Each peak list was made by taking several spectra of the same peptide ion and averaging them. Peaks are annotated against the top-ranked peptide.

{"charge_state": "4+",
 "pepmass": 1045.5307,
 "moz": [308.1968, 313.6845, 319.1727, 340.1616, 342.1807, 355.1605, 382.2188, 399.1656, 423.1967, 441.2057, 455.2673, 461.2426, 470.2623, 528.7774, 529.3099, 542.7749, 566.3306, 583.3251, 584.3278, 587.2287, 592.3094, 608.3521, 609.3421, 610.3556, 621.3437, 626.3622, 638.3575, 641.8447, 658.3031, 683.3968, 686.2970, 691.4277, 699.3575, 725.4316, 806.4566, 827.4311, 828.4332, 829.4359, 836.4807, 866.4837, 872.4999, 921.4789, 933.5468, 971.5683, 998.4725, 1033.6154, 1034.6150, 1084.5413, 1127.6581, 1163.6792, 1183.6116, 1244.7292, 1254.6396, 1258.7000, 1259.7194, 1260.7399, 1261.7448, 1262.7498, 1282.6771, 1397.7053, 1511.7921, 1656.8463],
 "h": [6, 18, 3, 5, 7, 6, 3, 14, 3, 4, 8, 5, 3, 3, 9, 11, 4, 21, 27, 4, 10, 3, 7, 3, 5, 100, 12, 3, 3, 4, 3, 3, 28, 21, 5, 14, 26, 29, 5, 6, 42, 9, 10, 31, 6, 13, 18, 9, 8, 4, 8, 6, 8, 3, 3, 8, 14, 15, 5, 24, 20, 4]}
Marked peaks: 308.1968 internal-PPI, 313.6845 y6++, 319.1727 y3, 340.1616 internal-PQN, 355.1605 internal-EQP, 382.2188 b4, 399.1656 internal-PWD, 441.2057 internal-PQNT, 461.2426 b9++, 529.3099 y5, 542.7749 b10++, 592.3094 b11++, 608.3521 y6-H2O, 609.3421 y6-NH3, 610.3556 y6-NH3 isotope, 626.3622 y6, 641.8447 b12++, 691.4277 b7, 699.3575 b13++, 725.4316 y7, 806.4566 b8, 872.4999 y8, 921.4789 b9, 971.5683 y9, 1084.5413 b10, 1127.6581 y11, 1183.6116 b11, 1282.6771 b12, 1397.7053 b13, 1511.7921 y14-CH4SO
Matches:
1. PAGRPLVDDYVVDIPQNTWIEQPWDM[Oxidation]GVVFVPPISGR (moderate, 80%)
2. PAGRPLVDDYVVDIPQNTW[Oxidation]IEQPWDMGVVFVPPISGR (very weak, 5%)
3. none of these (very weak, 15%)
Localization is not certain.

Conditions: Derived from Escherichia coli. Fragmented using HCD.